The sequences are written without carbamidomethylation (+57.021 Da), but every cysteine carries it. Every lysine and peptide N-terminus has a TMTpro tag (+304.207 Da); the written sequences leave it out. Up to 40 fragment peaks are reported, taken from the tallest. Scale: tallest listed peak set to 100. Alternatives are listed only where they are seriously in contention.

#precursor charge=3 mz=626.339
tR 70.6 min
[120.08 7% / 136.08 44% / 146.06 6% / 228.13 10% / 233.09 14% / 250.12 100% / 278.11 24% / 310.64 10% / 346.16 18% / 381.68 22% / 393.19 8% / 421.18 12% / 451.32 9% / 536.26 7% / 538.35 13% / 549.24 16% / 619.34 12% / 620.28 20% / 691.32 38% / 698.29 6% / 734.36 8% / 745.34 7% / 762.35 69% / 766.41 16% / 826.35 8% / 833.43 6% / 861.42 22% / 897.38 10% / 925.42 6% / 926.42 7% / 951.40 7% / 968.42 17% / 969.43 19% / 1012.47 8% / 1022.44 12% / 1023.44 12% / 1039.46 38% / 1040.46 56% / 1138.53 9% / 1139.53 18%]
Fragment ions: y1+ at 451.32; y2+ at 538.35; b3+ at 619.34; b4+ at 766.41; F immonium at 120.08
Assignment: EANFLAEEMSK (90%)
Monoisotopic mass: 1875.9897 Da; Explained intensity: 8%; Bond coverage: 4 of 10; Protein match: Kinesin-like protein KIF13A (Kif13a, Q9EQW7); Residues: 691-701; Organism: Mus musculus; Neutral mass: 1875.995 Da; Order not shown by the fragments: E1-N3, L5-M9

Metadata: The sample under study is from Mus musculus. Conditions of this sample: material: heart. Digestion enzyme: trypsin. Spectra from Orbitrap Fusion Lumos, fragmentation method HCD.